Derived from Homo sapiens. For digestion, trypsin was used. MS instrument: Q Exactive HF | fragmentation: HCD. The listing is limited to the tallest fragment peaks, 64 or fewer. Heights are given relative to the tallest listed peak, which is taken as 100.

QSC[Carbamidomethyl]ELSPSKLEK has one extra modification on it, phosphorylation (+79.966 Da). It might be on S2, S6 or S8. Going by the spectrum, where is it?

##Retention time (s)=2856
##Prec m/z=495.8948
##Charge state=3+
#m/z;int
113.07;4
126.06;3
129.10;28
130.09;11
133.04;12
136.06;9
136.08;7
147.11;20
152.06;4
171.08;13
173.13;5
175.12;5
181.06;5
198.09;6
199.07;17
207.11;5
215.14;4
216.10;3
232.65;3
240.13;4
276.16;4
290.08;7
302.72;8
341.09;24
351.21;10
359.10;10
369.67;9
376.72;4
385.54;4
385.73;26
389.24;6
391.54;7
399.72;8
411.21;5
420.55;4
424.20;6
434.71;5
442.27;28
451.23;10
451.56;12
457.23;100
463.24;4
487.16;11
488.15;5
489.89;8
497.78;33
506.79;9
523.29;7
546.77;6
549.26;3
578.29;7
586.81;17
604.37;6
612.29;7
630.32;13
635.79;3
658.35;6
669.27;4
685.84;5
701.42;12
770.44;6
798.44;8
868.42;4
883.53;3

What is seen for y6++ at 351.21, y5 at 604.37 and y6 at 701.42 fits S6 and does not fit S8. The observation of b2 at 216.10, y7++ at 434.71 and y7 at 868.42 is consistent with S6 and inconsistent with S2. Result: site S6, QSC[Carbamidomethyl]ELS[Phospho]PSKLEK.

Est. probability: 0.99
Assigned peaks: 442.27 [y8-H3PO4++], 129.10 [y1-H2O], 385.73 [y7-H3PO4++], 147.11 [y1], 586.81 [y10-H3PO4++], 199.07 [b2-NH3], 630.32 [y11-H3PO4++], 701.42 [y6], 133.04 [immonium C(cam)], 130.09 [y1-NH3], 487.16 [b4-H2O], 359.10 [b3-NH3], 351.21 [y6++], 506.79 [y9-H3PO4++], 489.89 [p-H2O+++], 770.44 [y7-H3PO4], 424.20 [y10+++], 546.77 [y9-H2O++], 389.24 [y3], 604.37 [y5], 198.09 [b2-H2O], 488.15 [b4-NH3], 434.71 [y7++], 463.24 [p-H3PO4+++], 276.16 [y2], 868.42 [y7], 216.10 [b2], 883.53 [y8-H3PO4], 635.79 [y10++]